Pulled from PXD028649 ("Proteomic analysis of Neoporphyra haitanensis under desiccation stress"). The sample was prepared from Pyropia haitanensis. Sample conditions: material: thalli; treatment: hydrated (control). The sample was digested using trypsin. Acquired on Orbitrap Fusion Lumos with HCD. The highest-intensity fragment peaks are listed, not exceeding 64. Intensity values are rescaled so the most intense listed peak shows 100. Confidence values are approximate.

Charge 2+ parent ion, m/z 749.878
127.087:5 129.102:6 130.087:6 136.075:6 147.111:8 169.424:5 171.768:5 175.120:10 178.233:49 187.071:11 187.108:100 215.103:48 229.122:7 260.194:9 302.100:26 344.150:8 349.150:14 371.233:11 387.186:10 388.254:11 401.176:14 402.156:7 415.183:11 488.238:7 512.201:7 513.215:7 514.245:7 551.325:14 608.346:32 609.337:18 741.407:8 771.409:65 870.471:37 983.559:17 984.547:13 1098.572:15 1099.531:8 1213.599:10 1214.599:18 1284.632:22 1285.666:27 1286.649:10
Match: DVADDLVYGYQLK
Reliability: confident
Other contenders: none in contention
Mods: none | Calculated monoisotopic mass: 1497.7351 Da | Bonds covered: 11 of 12 | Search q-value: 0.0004 | Protein match: Uncharacterized protein (I4F81_006745, A0ACC3C1X2) | Residues: 191-203 | Measured neutral mass: 1497.741 Da | Order not fixed by the main ion series: D1-V2
Annotation: 129.10 is y1-H2O, 130.09 is y1-NH3, 136.08 is Y immonium, 147.11 is y1, 187.07 is internal AD, 187.11 is a2, 215.10 is b2, 260.19 is y2, 349.15 is internal GYQ, 371.23 is y3-NH3, 388.25 is y3, 415.18 is internal ADDL, 551.33 is y4, 608.35 is y5, 771.41 is y6, 870.47 is y7, 983.56 is y8, 1098.57 is y9, 1213.60 is y10, 1284.63 is y11